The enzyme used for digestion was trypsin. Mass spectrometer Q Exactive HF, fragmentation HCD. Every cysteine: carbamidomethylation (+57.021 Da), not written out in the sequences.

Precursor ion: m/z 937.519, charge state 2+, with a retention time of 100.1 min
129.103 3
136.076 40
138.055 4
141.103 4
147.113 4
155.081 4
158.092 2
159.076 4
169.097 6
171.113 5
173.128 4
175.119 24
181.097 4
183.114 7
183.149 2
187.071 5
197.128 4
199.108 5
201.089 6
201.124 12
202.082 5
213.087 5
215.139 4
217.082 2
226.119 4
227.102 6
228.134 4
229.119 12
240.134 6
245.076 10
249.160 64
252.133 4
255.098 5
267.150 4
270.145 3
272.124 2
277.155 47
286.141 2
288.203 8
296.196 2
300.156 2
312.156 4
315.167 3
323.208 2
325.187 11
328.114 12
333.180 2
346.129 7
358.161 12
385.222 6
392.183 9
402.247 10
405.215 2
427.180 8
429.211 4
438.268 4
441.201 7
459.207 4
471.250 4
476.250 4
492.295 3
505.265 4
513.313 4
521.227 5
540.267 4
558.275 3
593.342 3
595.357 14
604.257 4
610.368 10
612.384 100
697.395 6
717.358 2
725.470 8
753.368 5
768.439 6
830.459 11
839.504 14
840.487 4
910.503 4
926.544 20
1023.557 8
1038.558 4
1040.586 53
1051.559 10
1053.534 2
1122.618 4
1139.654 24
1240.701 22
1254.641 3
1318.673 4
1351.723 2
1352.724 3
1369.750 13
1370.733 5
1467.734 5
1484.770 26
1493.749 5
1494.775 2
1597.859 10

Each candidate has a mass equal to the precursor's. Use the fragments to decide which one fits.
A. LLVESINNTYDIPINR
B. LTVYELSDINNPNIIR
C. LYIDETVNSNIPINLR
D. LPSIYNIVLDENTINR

Option C.

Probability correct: 99%
Fragment annotation: 136.076: immonium Y, 158.092: y1-NH3, 173.128: internal-TV-CO, 175.119: y1, 183.114: internal-TV-H2O, 201.124: internal-TV, 202.082: internal-NS, 217.082: internal-DE-CO, 228.134: internal-NI, 229.119: internal-ID, 245.076: internal-DE, 249.160: a2, 277.155: b2, 288.203: y2, 315.167: internal-TVN, 325.187: internal-NIP, 358.161: internal-IDE, 385.222: y3-NH3, 392.183: internal-YID, 402.247: y3, 429.211: internal-NSNI, 438.268: internal-NIPI, 459.207: internal-IDET, 505.265: b4, 521.227: internal-YIDE, 595.357: y5-NH3, 612.384: y5, 725.470: y6, 839.504: y7, 926.544: y8, 1023.557: y9-NH3, 1040.586: y9, 1122.618: y10-NH3, 1139.654: y10, 1240.701: y11, 1351.723: y12-H2O, 1352.724: y12-NH3, 1369.750: y12, 1467.734: y13-NH3, 1484.770: y13, 1597.859: y14